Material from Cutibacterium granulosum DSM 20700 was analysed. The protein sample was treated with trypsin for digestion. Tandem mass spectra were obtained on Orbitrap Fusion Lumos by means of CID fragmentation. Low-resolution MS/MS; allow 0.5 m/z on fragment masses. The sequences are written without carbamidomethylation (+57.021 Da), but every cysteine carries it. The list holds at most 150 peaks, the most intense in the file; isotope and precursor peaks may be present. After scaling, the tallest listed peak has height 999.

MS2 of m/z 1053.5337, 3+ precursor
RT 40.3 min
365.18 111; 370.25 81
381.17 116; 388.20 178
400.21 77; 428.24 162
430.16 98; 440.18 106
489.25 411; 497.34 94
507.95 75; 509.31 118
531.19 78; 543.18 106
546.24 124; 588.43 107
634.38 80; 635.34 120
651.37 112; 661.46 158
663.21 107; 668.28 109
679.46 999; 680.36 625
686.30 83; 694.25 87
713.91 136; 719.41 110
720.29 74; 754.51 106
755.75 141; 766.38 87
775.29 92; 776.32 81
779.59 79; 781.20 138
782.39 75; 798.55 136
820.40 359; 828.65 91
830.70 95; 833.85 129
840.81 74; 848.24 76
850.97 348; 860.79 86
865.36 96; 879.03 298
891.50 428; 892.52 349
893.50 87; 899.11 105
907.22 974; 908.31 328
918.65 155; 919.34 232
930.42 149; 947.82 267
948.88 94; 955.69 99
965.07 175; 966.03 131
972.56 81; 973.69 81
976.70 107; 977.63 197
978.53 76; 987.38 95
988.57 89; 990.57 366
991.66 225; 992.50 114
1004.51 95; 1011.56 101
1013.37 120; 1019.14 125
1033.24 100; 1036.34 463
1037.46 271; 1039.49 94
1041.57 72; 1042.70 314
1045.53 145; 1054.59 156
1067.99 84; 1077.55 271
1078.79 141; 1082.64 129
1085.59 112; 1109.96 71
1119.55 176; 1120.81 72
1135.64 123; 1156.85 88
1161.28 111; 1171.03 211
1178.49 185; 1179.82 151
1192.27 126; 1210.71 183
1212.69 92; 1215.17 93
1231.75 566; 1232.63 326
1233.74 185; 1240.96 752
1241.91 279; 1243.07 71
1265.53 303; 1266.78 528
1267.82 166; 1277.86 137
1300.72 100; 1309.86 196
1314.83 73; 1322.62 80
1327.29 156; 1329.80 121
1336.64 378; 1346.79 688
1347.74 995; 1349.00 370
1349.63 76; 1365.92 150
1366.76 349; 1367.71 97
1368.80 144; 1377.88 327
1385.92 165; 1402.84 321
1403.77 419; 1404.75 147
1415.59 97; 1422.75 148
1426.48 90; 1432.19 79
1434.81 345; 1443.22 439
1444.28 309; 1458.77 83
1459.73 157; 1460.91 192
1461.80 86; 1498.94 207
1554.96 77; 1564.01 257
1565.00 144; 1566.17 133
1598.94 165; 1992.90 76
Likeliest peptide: GIKENHPDVQ[+0.9840]INLHCHSTTGVTMVTLQK
Match confidence: 0.55
Also possible: GIKENHPDVQIN[+0.9840]LHCHSTTGVTMVTLQK - 0.30; GIKEN[+0.9840]HPDVQINLHCHSTTGVTMVTLQK - 0.05
The site of the modification is ambiguous.
From protein: Oxaloacetate decarboxylase (H641_04583, U1FCV3)
Location: 193-220
Measured neutral mass: 3157.579 Da
Assigned peaks (best match): 388.20 is y3, 400.21 is a4, 428.24 is b4, 489.25 is y4, 588.43 is y5, 661.46 is b6-18 or b17(3+), 679.46 is b6, 719.41 is y6, 820.40 is y7, 879.03 is b15(2+), 891.50 is b8, 907.22 is y16(2+), 947.82 is b16(2+), 972.56 is b9-18, 976.70 is y9, 990.57 is b9, 991.66 is b9 isotope, 1041.57 is b18(2+), 1077.55 is y10, 1119.55 is b10, 1120.81 is b20(2+), 1161.28 is b21-18(2+), 1192.27 is y21(2+), 1240.96 is y22(2+), 1265.53 is y12, 1329.80 is b12-17, 1346.79 is b12, 1402.84 is y13, 1459.73 is b13